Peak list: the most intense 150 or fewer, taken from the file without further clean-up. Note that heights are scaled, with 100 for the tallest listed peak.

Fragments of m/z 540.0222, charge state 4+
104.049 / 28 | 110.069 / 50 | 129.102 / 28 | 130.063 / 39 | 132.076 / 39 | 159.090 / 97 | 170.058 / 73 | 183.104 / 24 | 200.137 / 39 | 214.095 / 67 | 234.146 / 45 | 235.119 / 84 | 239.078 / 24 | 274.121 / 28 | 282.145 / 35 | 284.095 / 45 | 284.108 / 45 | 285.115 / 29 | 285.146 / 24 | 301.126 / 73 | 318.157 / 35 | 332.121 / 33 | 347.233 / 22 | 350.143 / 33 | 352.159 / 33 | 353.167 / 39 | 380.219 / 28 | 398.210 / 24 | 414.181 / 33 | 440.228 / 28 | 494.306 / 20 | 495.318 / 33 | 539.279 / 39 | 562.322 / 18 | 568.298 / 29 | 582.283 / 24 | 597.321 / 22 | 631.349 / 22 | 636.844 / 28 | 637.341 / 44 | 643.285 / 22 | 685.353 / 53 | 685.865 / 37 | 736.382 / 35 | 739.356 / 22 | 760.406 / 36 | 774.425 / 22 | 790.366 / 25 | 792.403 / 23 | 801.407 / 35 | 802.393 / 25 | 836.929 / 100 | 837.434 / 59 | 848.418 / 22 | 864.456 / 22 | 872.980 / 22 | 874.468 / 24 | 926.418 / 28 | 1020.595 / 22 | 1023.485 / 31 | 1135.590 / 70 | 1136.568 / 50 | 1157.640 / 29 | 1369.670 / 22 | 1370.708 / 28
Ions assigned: 110.069: Imm-H, 129.102: y1-H2O, 159.090: Imm-W, 234.146: y2, 284.108: b2-NH3, 301.126: b2, 347.233: y3, 414.181: int(EHF), 494.306: y4, 568.298: y9 2+, 631.349: y5, 685.353: y11 2+, 760.406: y6, 792.403: y13-H2O 2+, 801.407: y13 2+, 836.929: y14 2+, 837.434: y14 2+ isotope, 1135.590: y9
Best hit: WNLAAMTPHDFIEHFLSK, very high, 99%
Mods: none
Mass error: +3.9 ppm
Explained intensity: 35%
Bonds covered: 10 of 17
Protein match: G1/S-specific cyclin-D1 (CCND1, P24385)
Observed mass: 2156.060 Da
Order not shown by the fragments: W1-N2, L3-A4, M6-T7, P8-H9, D10-I12, S17-K18

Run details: Biological source: Homo sapiens. The sample was digested using trypsin. The peptides were measured on TripleTOF 5600.